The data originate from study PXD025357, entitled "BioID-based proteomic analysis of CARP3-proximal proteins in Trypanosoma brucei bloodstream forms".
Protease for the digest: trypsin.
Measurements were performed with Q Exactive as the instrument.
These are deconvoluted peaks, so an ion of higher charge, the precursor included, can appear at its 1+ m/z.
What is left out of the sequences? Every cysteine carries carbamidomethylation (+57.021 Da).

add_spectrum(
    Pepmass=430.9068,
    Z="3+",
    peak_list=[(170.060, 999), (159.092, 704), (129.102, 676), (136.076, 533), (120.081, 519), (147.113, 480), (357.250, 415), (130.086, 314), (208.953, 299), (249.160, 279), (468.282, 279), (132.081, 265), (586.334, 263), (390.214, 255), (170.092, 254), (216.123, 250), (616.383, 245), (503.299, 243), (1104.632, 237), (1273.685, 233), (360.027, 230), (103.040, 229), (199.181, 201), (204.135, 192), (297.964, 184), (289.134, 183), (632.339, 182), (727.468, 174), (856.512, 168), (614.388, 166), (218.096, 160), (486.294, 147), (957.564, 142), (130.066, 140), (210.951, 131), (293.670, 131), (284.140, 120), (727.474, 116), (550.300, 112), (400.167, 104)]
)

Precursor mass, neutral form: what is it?
1289.699 Da, from (m/z − 1.00728) × 3.

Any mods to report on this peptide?
No, none to report.

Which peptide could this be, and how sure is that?
  WFTELKEPLK (secure, 99%)

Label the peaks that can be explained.
147.113 y1 +K, 357.250 y3 +PL, 486.294 y4 +E, 614.388 y5 +K, 727.474 y6 +L, 856.512 y7 +E, 957.564 y8 +T, 1104.632 y9 +F, 129.102 y1-H2O, 130.086 y1-NH3, 468.282 y4-H2O, 120.081 imm. F, 159.092 imm. W

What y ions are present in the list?
y1, y3, y4, y5, y6, y7, y8 and y9.

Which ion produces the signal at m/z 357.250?
That's y3 at m/z 357.250, in other words the last 3 residues (PLK), charge 1+.